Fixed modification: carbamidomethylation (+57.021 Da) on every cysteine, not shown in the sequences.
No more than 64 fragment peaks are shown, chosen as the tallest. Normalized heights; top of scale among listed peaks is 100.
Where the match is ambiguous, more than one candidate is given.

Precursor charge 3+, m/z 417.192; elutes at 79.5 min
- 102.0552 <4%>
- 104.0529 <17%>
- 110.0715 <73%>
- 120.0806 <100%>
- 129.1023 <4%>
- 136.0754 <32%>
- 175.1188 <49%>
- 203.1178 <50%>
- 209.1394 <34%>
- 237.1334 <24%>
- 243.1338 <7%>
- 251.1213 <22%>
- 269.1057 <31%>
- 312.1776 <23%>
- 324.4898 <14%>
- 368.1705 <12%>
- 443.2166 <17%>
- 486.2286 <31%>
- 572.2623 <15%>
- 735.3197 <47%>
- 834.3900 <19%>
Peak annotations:
y1 175.1188
y2 312.1776
y3 443.2166
y4 572.2623
y5 735.3197
y5^2+ 368.1705
y6 834.3900
y7^2+ 486.2286
y7^3+ 324.4898
a2 251.1213
HV-28 internal 209.1394
HV internal 237.1334
MH internal 269.1057
imm E 102.0552
imm M 104.0529
imm H 110.0715
imm F 120.0806
imm Y 136.0754
Likeliest peptide: FMHVYEMHR, near certain, 99%
Mods: none; Elemental formula: C56H80N16O13S2; Bonds covered: 7 of 8; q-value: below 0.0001; From protein: UDP-N-acetylglucosamine 1-carboxyvinyltransferase (murA, Q88P88); Protein positions: 335-343; Organism: Pseudomonas putida; Observed mass: 1248.554 Da

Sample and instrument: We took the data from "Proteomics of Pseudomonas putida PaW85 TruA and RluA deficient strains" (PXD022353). The sample is from Pseudomonas putida KT2440. The peptides come from proteins digested with trypsin. Mass spectrometer used: LTQ Orbitrap XL.